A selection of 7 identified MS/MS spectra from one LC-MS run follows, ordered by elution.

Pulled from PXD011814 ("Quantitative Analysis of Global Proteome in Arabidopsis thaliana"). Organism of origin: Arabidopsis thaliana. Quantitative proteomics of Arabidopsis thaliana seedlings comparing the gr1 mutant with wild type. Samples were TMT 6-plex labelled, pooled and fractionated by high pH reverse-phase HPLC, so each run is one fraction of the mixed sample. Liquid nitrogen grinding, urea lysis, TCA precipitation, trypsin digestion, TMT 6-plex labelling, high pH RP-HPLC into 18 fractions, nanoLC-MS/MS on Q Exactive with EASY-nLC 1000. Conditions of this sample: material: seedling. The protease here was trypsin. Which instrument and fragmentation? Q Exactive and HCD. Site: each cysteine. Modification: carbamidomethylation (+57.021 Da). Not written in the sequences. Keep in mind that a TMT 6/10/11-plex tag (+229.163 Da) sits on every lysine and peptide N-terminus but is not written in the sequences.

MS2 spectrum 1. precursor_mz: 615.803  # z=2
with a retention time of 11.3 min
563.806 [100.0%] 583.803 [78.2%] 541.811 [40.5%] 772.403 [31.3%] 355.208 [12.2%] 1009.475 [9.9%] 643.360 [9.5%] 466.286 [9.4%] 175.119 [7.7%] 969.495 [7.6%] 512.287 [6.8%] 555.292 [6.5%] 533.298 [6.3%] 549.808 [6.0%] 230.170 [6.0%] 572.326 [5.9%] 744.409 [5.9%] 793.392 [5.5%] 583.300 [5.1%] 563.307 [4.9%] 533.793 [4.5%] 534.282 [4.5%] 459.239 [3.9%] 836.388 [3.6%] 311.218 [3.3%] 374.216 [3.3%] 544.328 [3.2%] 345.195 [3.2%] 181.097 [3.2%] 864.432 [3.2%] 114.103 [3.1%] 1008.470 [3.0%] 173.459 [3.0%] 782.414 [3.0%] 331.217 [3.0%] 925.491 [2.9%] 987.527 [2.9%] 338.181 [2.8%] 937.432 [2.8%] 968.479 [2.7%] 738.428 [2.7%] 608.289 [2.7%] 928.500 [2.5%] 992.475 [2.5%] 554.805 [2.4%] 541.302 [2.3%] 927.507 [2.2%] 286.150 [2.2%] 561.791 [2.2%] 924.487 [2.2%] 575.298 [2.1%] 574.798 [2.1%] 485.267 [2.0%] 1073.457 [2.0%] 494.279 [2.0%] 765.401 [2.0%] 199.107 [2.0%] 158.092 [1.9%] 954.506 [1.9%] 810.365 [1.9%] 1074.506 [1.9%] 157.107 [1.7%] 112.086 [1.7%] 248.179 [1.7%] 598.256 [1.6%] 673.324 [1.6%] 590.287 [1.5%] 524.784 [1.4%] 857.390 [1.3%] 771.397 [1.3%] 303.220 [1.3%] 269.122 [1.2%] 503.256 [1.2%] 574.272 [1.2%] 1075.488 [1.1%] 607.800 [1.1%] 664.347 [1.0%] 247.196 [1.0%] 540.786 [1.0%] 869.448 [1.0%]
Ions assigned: 175.119 = y1, 374.216 = y3, 503.256 = y4, 590.287 = y5, 331.217 = b1, 494.279 = b2, 857.390 = b5, 157.107 = y1-18, 158.092 = y1-17, 286.150 = y2-17, 673.324 = y6-64, 836.388 = y7-64, 664.347 = b4-64, 793.392 = b5-64, 864.432 = b6-64, 303.220 = a1, 466.286 = a2, 583.803 = precursor-64^2+, 112.086 = imm R-17, 230.170 = intact tag
Putative peptide: TYM[+15.9949]SEAQR, fairly high
PTMs: oxidation on M3
Share of listed intensity explained: 27%
Cleavages seen: 6 of 7

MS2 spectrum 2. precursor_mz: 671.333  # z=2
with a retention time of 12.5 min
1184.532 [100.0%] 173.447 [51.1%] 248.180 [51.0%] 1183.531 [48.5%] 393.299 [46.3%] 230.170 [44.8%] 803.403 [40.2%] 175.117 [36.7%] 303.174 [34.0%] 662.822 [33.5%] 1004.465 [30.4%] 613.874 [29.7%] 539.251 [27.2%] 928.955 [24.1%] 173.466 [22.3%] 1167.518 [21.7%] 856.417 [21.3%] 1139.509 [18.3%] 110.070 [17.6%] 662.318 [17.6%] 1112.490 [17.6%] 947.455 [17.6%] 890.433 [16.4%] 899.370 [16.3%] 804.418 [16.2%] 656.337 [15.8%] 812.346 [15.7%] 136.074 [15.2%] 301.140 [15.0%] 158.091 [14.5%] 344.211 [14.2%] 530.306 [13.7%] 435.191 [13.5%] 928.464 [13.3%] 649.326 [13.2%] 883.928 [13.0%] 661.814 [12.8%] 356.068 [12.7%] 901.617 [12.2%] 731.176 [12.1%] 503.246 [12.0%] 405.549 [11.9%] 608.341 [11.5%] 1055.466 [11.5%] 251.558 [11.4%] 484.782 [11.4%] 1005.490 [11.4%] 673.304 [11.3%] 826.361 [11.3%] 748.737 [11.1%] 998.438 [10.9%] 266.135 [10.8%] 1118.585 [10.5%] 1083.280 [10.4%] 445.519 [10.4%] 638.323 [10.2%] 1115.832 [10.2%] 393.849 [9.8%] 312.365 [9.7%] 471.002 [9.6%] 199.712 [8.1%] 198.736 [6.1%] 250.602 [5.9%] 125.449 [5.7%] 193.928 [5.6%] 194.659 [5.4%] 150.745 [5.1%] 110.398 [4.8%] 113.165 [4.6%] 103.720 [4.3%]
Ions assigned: 175.117 = y1, 539.251 = y5, 812.346 = y8, 899.370 = y9, 998.438 = y10, 1055.466 = y11, 344.211 = b2, 530.306 = b4, 803.403 = b7, 890.433 = b8, 947.455 = b9, 1004.465 = b10, 158.091 = y1-17, 435.191 = y4-17, 662.318 = precursor-18^2+, 662.822 = precursor-17^2+, 136.074 = imm Y, 230.170 = intact tag
Putative peptide: GGVSSGESGGYR, high
PTMs: only the fixed ones
Share of listed intensity explained: 30%
Cleavages seen: 9 of 11

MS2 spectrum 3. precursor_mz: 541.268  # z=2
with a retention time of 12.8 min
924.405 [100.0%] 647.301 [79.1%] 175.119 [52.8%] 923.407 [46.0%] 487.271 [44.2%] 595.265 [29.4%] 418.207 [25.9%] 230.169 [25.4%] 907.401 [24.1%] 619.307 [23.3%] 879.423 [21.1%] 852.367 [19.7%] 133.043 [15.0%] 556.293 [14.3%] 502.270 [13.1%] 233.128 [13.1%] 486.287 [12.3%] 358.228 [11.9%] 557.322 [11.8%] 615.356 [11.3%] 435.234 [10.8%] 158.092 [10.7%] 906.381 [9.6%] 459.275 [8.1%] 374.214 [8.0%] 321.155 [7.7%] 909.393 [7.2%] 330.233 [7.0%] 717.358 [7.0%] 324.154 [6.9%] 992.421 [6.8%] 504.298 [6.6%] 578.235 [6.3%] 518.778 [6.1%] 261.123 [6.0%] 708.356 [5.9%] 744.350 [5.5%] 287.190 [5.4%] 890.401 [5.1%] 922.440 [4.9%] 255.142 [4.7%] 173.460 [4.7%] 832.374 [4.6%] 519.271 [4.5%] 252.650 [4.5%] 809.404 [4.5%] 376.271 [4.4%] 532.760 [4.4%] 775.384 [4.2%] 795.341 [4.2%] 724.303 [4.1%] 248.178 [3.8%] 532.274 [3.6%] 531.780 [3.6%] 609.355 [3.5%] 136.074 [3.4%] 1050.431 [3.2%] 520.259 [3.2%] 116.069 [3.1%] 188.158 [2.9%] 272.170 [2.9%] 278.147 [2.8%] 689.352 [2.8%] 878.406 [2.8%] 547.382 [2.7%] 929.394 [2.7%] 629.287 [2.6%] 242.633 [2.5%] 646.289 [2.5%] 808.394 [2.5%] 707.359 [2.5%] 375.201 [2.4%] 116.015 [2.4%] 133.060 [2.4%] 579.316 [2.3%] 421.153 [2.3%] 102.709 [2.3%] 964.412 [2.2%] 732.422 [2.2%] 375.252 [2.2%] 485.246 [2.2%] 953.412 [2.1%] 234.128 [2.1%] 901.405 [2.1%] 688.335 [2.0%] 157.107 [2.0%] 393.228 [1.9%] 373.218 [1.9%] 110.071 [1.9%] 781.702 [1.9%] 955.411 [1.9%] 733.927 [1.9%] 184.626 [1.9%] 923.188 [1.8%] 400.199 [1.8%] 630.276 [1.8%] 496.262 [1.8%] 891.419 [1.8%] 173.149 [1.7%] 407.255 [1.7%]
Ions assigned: 175.119 = y1, 435.234 = y3, 595.265 = y4, 724.303 = y5, 795.341 = y6, 287.190 = b1, 358.228 = b2, 487.271 = b3, 647.301 = b4, 744.350 = b5, 157.107 = y1-18, 158.092 = y1-17, 321.155 = y2-17, 418.207 = y3-17, 578.235 = y4-17, 629.287 = b4-18, 330.233 = a2, 459.275 = a3, 619.307 = a4, 532.760 = precursor-17^2+, 421.153 = CPY internal, 133.043 = imm C(cam), 136.074 = imm Y, 230.169 = intact tag
Putative peptide: GAECPYR, high
PTMs: only the fixed ones
Share of listed intensity explained: 43%
Cleavages seen: 6 of 6

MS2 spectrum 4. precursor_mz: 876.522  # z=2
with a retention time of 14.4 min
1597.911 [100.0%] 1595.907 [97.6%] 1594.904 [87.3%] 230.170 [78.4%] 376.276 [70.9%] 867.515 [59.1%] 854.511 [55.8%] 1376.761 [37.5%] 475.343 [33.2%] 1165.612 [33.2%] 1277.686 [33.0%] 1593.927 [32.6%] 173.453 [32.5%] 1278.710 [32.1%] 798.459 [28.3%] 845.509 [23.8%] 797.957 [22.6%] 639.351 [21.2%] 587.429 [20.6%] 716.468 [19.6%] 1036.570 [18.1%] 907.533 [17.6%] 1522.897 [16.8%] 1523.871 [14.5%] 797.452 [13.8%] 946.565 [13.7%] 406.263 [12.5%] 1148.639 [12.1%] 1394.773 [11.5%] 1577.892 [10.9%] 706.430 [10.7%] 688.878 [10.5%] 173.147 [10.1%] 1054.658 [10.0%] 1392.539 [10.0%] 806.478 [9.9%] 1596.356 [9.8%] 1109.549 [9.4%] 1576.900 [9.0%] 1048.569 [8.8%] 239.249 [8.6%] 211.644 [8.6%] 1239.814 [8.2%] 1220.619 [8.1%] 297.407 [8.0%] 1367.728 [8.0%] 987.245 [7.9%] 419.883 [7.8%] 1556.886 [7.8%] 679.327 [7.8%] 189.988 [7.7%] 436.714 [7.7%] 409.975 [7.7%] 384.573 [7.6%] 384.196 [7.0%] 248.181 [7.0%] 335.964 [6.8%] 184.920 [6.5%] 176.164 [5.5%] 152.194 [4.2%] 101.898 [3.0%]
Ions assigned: 376.276 = y1, 475.343 = y2, 806.478 = y5, 907.533 = y6, 1036.570 = y7, 1165.612 = y8, 587.429 = b1, 716.468 = b2, 845.509 = b3, 946.565 = b4, 1148.639 = b6, 1277.686 = b7, 639.351 = b7^2+, 1376.761 = b8, 688.878 = b8^2+, 867.515 = precursor-18^2+, 230.170 = intact tag
Putative peptide: KEETTTEVK, high
PTMs: only the fixed ones
Share of listed intensity explained: 39%
Cleavages seen: 7 of 8

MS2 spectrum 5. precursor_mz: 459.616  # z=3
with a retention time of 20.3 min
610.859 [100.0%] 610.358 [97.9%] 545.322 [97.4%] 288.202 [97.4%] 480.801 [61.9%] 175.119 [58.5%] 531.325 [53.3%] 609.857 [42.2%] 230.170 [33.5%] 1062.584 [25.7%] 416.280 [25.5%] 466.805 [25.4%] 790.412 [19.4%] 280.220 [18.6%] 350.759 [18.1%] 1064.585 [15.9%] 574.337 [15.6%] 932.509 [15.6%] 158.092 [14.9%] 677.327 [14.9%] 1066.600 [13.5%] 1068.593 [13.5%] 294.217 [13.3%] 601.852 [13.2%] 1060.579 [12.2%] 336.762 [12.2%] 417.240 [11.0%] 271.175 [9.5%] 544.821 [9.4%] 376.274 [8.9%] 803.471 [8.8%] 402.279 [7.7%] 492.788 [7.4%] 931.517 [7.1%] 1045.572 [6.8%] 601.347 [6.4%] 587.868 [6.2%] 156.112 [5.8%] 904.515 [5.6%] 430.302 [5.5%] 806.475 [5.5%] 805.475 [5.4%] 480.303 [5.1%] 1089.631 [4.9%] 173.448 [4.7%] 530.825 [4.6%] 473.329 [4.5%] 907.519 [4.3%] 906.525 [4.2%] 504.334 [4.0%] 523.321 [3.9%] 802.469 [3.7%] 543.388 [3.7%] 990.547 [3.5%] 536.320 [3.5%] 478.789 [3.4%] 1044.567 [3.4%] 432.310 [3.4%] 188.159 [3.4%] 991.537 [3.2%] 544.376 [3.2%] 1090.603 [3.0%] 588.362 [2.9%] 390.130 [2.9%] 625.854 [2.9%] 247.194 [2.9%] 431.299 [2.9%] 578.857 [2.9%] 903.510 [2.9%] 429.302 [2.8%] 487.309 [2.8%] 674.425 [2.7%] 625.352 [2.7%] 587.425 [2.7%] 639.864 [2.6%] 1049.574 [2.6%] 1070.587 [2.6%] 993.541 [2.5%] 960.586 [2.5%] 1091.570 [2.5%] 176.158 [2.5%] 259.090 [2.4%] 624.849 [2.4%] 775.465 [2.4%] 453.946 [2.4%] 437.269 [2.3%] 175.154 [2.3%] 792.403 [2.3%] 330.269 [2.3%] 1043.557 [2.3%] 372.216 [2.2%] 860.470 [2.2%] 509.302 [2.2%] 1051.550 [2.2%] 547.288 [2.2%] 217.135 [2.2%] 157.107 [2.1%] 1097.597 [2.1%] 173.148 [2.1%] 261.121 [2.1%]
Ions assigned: 175.119 = y1, 288.202 = y2, 417.240 = y3, 677.327 = y5, 790.412 = y6, 587.425 = b1, 294.217 = b1^2+, 350.759 = b2^2+, 416.280 = b3^2+, 960.586 = b4, 480.801 = b4^2+, 1089.631 = b5, 545.322 = b5^2+, 157.107 = y1-18, 158.092 = y1-17, 271.175 = y2-17, 536.320 = b5-18^2+, 390.130 = MEE internal, 230.170 = intact tag
Putative peptide: KLMEEIR, high
PTMs: only the fixed ones
Share of listed intensity explained: 41%
Cleavages seen: 6 of 6

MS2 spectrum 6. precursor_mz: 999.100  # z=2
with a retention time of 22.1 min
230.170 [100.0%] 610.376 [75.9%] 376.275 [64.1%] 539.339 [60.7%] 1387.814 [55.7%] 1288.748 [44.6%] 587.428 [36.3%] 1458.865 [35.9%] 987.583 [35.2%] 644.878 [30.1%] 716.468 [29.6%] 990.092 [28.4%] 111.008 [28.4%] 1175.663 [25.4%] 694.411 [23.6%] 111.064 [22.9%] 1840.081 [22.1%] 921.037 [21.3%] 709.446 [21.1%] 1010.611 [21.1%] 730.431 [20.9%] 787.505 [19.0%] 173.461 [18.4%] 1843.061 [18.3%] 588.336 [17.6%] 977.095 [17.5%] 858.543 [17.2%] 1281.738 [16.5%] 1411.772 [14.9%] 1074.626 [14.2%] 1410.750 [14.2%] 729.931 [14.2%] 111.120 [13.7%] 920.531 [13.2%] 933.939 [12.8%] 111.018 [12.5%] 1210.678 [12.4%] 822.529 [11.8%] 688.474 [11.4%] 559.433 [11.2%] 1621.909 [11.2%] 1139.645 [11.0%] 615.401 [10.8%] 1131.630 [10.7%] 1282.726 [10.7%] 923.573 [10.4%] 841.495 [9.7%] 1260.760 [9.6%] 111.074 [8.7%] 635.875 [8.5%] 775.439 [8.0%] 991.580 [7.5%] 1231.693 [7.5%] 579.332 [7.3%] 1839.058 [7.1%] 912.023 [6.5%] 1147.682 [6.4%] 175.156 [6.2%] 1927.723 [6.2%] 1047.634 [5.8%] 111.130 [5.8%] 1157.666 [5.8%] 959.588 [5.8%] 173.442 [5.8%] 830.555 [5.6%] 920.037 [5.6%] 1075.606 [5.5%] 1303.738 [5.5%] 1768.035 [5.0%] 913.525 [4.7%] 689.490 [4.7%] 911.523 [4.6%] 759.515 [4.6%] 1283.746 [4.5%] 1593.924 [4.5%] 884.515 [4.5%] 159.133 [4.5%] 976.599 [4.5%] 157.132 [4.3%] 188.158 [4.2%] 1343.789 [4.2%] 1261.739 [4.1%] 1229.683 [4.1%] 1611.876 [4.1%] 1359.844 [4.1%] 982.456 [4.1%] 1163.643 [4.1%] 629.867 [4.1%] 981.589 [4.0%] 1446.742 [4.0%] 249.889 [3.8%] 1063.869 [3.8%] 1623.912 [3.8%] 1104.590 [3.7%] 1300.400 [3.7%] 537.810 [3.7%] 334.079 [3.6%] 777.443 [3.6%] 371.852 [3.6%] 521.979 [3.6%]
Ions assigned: 376.275 = y1, 539.339 = y2, 610.376 = y3, 709.446 = y4, 822.529 = y5, 923.573 = y6, 1010.611 = y7, 1139.645 = y8, 1210.678 = y9, 1281.738 = y10, 1410.750 = y11, 587.428 = b1, 716.468 = b2, 787.505 = b3, 858.543 = b4, 987.583 = b5, 1074.626 = b6, 537.810 = b6^2+, 1175.663 = b7, 588.336 = b7^2+, 1288.748 = b8, 644.878 = b8^2+, 1387.814 = b9, 694.411 = b9^2+, 1458.865 = b10, 729.931 = b10^2+, 1621.909 = b11, 1157.666 = b7-18, 579.332 = b7-18^2+, 635.875 = b8-18^2+, 559.433 = a1, 688.474 = a2, 759.515 = a3, 959.588 = a5, 1260.760 = a8, 1593.924 = a11, 990.092 = precursor-18^2+, 230.170 = intact tag, 730.431 = b10^2+ iso1
Putative peptide: KEAAESTLVAYK, high
PTMs: only the fixed ones
Share of listed intensity explained: 66%
Cleavages seen: 11 of 11

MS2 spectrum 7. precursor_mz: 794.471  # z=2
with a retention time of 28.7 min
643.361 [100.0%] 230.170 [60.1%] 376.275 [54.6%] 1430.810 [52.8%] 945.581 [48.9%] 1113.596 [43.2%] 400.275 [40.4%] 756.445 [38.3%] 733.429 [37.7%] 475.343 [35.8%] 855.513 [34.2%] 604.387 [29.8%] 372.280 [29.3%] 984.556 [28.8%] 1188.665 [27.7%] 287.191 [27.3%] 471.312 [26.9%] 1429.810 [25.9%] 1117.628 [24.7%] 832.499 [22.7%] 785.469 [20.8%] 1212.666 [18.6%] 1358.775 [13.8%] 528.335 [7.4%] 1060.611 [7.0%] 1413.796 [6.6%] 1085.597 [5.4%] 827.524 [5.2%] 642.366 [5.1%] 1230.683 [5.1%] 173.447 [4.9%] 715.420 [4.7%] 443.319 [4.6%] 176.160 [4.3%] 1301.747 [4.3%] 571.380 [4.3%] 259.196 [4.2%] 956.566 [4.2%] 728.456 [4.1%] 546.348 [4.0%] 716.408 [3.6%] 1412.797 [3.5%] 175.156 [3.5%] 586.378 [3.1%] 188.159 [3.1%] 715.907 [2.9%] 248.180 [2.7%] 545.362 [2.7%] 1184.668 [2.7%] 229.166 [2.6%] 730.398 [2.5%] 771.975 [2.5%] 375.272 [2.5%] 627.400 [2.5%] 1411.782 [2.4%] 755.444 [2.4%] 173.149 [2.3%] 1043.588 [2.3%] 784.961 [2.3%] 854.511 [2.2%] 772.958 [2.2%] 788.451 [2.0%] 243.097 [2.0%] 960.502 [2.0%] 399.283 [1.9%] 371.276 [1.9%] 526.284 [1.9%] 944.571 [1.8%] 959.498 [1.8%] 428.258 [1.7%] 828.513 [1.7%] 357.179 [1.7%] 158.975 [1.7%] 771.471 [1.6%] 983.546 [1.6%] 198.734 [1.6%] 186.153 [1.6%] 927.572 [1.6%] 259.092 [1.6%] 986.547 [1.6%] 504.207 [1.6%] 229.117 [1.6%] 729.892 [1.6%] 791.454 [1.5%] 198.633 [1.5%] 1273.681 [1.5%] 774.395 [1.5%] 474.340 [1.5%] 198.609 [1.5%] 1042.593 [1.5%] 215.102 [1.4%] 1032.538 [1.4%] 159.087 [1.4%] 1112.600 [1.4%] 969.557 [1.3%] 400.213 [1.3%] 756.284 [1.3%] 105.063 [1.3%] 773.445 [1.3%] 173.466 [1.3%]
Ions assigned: 376.275 = y1, 475.343 = y2, 604.387 = y3, 733.429 = y4, 832.499 = y5, 945.581 = y6, 1060.611 = y7, 1117.628 = y8, 1188.665 = y9, 1301.747 = y10, 287.191 = b1, 400.275 = b2, 471.312 = b3, 528.335 = b4, 643.361 = b5, 756.445 = b6, 855.513 = b7, 984.556 = b8, 1113.596 = b9, 1212.666 = b10, 586.378 = y3-18, 715.420 = y4-18, 716.408 = y4-17, 927.572 = y6-18, 1042.593 = y7-18, 1043.588 = y7-17, 259.196 = a1, 372.280 = a2, 443.319 = a3, 827.524 = a7, 956.566 = a8, 1085.597 = a9, 1184.668 = a10, 785.469 = precursor-18^2+, 229.117 = DL internal, 259.092 = EE internal, 357.179 = IAGD internal, 230.170 = intact tag
Putative peptide: GIAGDLVEEVK, high
PTMs: only the fixed ones
Share of listed intensity explained: 78%
Cleavages seen: 10 of 10